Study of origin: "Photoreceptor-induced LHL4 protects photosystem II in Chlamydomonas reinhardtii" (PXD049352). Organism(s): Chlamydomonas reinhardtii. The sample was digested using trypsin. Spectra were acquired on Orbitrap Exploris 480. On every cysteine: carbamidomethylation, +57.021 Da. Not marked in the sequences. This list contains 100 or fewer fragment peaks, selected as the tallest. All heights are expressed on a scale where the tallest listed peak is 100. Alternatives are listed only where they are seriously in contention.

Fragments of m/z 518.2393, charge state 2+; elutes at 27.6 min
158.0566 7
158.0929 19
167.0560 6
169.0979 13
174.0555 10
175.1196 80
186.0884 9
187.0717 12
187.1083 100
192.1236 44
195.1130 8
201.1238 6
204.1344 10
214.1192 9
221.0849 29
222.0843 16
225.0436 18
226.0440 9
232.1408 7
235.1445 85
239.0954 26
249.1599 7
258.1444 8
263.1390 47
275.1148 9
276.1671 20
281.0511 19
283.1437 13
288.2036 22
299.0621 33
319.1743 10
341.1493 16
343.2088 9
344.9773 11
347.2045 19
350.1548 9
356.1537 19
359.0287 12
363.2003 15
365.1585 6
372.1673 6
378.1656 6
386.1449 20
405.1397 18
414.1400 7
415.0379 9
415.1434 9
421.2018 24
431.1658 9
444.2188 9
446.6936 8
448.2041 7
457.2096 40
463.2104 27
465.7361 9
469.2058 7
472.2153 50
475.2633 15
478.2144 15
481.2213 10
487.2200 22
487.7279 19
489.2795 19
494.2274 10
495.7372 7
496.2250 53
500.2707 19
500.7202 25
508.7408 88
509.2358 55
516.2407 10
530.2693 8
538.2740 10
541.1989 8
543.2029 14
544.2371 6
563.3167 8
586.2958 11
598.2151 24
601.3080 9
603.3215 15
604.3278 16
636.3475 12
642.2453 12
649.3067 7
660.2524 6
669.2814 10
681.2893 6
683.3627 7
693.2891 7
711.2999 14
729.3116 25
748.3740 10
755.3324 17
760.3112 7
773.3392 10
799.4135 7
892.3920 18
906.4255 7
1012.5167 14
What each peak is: none made
Possible identities: unidentified
Precursor neutral mass: 1034.464 Da